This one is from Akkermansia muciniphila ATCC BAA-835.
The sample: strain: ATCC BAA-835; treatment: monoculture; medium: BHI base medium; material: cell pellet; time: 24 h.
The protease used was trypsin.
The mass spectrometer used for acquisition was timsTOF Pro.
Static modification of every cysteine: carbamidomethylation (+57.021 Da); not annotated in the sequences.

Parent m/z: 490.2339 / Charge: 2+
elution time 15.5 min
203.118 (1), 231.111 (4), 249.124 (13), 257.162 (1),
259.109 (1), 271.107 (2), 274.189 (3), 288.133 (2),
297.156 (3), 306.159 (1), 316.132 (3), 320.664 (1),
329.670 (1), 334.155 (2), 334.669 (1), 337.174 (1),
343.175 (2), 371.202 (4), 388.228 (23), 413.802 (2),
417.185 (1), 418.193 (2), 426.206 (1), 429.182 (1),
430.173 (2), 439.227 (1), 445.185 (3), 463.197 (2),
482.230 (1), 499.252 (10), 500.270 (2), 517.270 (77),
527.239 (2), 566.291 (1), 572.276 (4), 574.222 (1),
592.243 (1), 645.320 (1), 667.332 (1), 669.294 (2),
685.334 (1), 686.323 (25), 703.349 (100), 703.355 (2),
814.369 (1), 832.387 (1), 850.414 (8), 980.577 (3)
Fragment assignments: a2 = 249.124; y2-NH3 = 257.162; b2-H2O = 259.109; y2 = 274.189; internal WE-CO = 288.133; internal FW-CO = 306.159; internal WE = 316.132; internal FW = 334.155; y5-H2O++ = 343.175; y3-NH3 = 371.202; y3 = 388.228; internal WEN = 430.173; b3-H2O = 445.185; b3 = 463.197; y4-H2O = 499.252; y4 = 517.270; b4-H2O = 574.222; b4 = 592.243; y5-H2O = 685.334; y5-NH3 = 686.323; y5 = 703.355; y6 = 850.414
Interpretation: EFWENVR
P(correct): 99%
Mass error: -2.7 ppm | Intensity explained: 57% | Bond coverage: 5 of 6 | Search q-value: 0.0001 | Organism: Akkermansia muciniphila | Stretches of unproven order: V6-R7